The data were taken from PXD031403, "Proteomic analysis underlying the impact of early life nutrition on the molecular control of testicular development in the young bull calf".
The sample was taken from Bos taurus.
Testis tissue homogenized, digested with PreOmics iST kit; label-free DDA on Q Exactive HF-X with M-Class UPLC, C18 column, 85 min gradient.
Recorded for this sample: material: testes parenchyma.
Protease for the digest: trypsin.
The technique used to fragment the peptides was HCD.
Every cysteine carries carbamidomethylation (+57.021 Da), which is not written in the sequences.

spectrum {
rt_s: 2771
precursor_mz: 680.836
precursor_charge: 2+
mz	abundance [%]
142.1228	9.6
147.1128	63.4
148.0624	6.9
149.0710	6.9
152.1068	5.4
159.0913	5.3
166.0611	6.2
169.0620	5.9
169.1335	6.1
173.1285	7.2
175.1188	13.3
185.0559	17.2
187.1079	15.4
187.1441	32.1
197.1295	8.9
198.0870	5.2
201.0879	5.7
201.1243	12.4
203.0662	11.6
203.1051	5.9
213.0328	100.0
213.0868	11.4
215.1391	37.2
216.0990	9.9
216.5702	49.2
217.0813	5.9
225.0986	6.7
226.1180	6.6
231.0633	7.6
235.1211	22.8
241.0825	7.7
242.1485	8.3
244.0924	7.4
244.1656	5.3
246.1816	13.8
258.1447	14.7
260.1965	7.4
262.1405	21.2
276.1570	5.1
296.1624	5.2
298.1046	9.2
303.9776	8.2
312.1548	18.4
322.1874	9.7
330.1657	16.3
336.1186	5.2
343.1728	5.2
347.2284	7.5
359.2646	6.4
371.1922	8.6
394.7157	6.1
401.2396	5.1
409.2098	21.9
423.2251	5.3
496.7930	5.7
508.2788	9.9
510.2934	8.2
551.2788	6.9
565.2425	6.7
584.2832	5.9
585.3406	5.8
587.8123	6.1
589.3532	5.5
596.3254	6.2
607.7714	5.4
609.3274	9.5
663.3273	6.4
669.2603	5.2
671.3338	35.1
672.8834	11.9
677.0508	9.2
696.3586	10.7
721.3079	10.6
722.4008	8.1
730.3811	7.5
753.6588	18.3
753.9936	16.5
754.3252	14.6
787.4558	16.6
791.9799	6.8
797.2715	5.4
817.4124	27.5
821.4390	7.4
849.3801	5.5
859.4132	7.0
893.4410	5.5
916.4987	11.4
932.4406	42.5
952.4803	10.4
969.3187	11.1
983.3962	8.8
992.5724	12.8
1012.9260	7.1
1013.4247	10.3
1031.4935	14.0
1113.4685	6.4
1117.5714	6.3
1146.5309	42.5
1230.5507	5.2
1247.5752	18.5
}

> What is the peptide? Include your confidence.
ITDVDSGYYTVK
Confidence in the match: confident
Also possible: none in contention

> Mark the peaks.
147.11 -> y1; 932.44 -> y8; 1146.53 -> y10; 215.14 -> b2; 187.14 -> a2; 817.41 -> y7; 409.21 -> y7²⁺; 1247.58 -> y11; 312.15 -> b3-H2O; 330.17 -> b3; 1031.49 -> y9; 246.18 -> y2; 197.13 -> b2-H2O; 510.29 -> y4; 730.38 -> y6; 347.23 -> y3; 1230.55 -> y11-NH3